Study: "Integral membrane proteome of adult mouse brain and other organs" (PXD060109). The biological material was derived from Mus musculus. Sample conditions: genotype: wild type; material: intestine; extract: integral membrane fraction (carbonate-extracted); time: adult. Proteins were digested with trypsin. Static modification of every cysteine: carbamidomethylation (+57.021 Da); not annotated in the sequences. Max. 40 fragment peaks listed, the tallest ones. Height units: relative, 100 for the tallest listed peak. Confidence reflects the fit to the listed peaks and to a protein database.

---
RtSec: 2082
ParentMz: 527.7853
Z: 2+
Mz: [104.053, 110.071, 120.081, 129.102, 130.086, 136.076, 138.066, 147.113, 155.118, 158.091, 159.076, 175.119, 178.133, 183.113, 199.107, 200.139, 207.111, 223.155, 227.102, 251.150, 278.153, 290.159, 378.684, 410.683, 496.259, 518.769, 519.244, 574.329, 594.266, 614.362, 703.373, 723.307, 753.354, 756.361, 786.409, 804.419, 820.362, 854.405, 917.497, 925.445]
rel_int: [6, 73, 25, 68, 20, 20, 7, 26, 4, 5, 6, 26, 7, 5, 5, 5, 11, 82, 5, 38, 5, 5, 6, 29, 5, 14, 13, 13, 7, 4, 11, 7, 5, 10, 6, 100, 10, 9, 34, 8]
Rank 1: HITESGLAAR 99%
Mods: none; Molecular formula: C44H75N15O15; Theoretical neutral mass: 1053.5567 Da; Error: -0.6 ppm; Explained intensity: 52%; Backbone bonds with an ion: 5 of 9; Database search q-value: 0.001; From protein: Tight junction protein ZO-3 (Tjp3, Q9QXY1); Residues: 210-219; Taxon: Mus musculus; Neutral mass: 1053.556 Da; Order not shown by the fragments: S5-A9
What each peak is: 175.119 = y1, 574.329 = y6, 703.373 = y7, 804.419 = y8, 917.497 = y9, 251.150 = b2, 158.091 = y1-NH3, 786.409 = y8-H2O, 223.155 = a2, 110.071 = H immonium